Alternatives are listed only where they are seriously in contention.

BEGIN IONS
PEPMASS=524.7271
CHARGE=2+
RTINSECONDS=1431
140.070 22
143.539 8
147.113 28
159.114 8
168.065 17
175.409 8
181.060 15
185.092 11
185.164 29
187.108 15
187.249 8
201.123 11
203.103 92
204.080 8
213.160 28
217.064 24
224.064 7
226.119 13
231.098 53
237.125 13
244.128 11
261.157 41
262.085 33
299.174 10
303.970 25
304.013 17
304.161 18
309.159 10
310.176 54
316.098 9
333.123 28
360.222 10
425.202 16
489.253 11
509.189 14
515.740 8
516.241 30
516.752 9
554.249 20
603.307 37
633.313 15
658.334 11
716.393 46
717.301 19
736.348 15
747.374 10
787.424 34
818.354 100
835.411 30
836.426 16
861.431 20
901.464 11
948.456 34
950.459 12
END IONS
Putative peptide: TETYEDYK, probability 99%
Calculated mass: 1047.4397 Da | Precursor mass error: -0.0 ppm | Explained intensity: 33% | Bond coverage: 6 of 7 | Protein match: Microtubule-associated protein (MAP2, F1MEW3) | Position in protein: 1541-1548 | Neutral mass: 1047.440 Da
Fragment annotation: 147.113 is y1, 203.103 is a2, 231.098 is b2, 310.176 is y2, 425.202 is y3, 509.189 is int(TYED), 554.249 is y4, 717.301 is y5, 818.354 is y6
Probably mixed in: M(+15.99)NALNEVNK, 2+, precursor 524.76. Ions: 261.157 is y2, 262.085 is b2, 333.123 is b3, 360.222 is y3, 603.307 is y5, 716.393 is y6, 787.424 is y7

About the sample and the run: In terms of species, the sample is from Bos taurus. The protease here was trypsin. Fragmentation was carried out by HCD, with Q Exactive HF as the instrument.